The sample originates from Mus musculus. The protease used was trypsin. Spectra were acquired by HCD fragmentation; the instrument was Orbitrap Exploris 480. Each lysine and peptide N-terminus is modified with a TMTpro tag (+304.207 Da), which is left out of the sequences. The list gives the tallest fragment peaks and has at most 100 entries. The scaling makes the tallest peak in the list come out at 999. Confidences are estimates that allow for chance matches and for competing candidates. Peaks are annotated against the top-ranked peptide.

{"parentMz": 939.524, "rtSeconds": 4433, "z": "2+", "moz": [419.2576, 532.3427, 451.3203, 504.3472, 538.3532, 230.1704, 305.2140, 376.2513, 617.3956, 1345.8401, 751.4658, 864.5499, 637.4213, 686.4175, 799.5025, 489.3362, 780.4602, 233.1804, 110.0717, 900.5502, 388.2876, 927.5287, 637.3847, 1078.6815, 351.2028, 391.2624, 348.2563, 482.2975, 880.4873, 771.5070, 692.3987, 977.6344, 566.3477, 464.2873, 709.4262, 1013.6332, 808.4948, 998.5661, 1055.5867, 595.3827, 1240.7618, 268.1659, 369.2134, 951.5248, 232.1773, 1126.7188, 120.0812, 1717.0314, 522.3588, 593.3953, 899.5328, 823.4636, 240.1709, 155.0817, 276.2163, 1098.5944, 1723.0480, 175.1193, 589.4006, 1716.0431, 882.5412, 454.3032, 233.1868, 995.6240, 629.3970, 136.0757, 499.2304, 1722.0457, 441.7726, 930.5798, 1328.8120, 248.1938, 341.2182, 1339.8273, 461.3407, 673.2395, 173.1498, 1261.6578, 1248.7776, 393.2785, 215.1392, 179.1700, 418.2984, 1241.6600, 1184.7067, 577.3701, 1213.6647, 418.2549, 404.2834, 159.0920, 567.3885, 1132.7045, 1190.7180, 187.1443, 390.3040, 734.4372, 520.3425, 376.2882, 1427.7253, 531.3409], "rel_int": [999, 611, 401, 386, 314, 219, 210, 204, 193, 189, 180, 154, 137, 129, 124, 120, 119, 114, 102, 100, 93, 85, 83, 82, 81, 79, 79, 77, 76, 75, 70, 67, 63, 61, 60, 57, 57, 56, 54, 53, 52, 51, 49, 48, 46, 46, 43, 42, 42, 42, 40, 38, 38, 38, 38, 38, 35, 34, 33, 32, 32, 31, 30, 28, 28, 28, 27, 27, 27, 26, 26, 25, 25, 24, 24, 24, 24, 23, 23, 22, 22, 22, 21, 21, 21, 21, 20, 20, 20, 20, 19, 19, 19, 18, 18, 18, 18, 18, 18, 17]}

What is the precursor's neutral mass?
1877.033 Da, calculated as (m/z − 1.00728) × 2.

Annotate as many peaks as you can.
451.32 y1; 566.35 y2; 637.38 y3; 823.46 y4; 880.49 y5; 951.52 y6; 1098.59 y7; 1261.66 y8; 376.25 b1; 489.34 b2; 617.40 b3; 780.46 b4; 927.53 b5; 998.57 b6; 1055.59 b7; 1241.66 b8; 1427.73 b10; 348.26 a1; 461.34 a2; 589.40 a3; 899.53 a5; 1213.66 a8; 120.08 immonium F; 136.08 immonium Y; 159.09 immonium W; 305.21 whole tag

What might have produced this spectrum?
ALQYFAGWADK (99%)
Probably co-isolated: NIPGITLLNVSK, 2+, precursor 939.09. Ions: 532.34 b2; 538.35 y2; 629.40 b3; 637.42 y3; 686.42 b4; 751.47 y4; 799.50 b5; 864.55 y5; 900.55 b6; 977.63 y6; 1013.63 b7; 1078.68 y7; 1126.72 b8; 1240.76 b9; 1339.83 b10; 1345.84 y10